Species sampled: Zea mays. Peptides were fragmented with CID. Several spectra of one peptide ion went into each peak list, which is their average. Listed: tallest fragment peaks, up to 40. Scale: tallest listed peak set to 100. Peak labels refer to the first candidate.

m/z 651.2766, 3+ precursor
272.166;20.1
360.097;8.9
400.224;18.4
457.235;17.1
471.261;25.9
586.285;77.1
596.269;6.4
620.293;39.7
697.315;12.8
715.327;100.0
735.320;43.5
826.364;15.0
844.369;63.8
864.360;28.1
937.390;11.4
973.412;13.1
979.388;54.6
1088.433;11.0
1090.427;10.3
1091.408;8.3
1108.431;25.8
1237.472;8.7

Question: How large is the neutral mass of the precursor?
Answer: 1950.808 Da, the result of (m/z minus 1.00728) times 3.

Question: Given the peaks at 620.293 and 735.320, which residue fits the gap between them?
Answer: Peak-to-peak difference 115.027; matches aspartate (D), residue mass 115.027.

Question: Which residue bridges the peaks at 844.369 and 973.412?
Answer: The separation is 129.043, consistent with glutamate (E) at residue mass 129.043.

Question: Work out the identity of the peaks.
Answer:
272.166 y2
360.097 internal DED
400.224 y3
457.235 b4
471.261 y4
586.285 y5
620.293 b5
697.315 y6-H2O
715.327 y6
735.320 b6
826.364 y7-H2O
844.369 y7
864.360 b7
973.412 y8
979.388 b8
1088.433 y9
1090.427 b9-H2O
1091.408 b9-NH3
1108.431 b9
1237.472 b10

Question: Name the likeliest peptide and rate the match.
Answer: KQEAYDEDEEEDAQPR
Posterior probability: 99%
Competing matches: none in contention